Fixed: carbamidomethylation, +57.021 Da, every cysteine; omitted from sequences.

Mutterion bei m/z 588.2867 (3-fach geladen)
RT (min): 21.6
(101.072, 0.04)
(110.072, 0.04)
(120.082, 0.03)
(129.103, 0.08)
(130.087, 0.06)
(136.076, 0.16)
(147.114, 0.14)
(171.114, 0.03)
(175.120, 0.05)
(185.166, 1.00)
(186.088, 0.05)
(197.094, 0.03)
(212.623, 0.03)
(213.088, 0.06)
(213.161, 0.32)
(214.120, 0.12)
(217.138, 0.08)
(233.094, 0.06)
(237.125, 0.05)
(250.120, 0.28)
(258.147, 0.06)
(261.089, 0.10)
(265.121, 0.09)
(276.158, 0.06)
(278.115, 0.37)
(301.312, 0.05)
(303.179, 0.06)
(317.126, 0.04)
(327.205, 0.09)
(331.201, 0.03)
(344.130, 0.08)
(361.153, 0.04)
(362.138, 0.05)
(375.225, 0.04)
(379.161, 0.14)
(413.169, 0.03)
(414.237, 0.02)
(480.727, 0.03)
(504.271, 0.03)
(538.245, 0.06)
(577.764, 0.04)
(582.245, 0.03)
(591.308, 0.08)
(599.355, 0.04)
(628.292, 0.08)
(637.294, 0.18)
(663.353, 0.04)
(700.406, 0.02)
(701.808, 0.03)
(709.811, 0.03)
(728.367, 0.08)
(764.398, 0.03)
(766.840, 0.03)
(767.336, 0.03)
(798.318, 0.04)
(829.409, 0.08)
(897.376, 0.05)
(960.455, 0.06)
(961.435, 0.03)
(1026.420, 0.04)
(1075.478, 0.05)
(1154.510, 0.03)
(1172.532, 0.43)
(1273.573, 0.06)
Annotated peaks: y1 at 147.114; y2 at 276.158; y3 at 375.225; y4 at 504.271; y6 at 728.367; y7 at 829.409; y8 at 960.455; y8^2 at 480.727; y9 at 1075.478; y9^2 at 538.245; y11 at 1273.573; y11^2 at 637.294; b2 at 213.161; b3 at 327.205; b5 at 591.308; b10 at 1172.532; y1-18 at 129.103; y1-17 at 130.087; y2-18 at 258.147; y10-18 at 1154.510; y11-18^2 at 628.292; y12-18^2 at 709.811; y13-18^2 at 766.840; y13-17^2 at 767.336; b10-18^2 at 577.764; a2 at 185.166; internal-PD at 213.088; internal-VN at 214.120; internal-YT-28 at 237.125; internal-NY-28 at 250.120; internal-YT at 265.121; internal-NY at 278.115; internal-PDM at 344.130; internal-NYT-18 at 361.153; internal-NYT at 379.161; Imm-H at 110.072; Imm-Y at 136.076
Best match: IVNYTPDMTHSEVEK (almost certain, 99%)
PTMs: none
Molecular formula: C76H119N19O27S
Theoretical neutral mass: 1761.8244 Da
Error: +7.9 ppm
Bond coverage: 13 of 14
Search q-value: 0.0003
Protein match: Collagenase 3 (MMP13, P45452)
Residues: 122-136
Organism: Homo sapiens
Neutral mass: 1761.838 Da
Order not shown by the fragments: I1-V2

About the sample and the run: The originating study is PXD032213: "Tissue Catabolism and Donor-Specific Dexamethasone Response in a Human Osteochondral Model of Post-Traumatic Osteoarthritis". The origin of the sample is Homo sapiens. Proteins were digested with trypsin. Peptides were fragmented with HCD and the spectra were recorded on Q Exactive HF-X.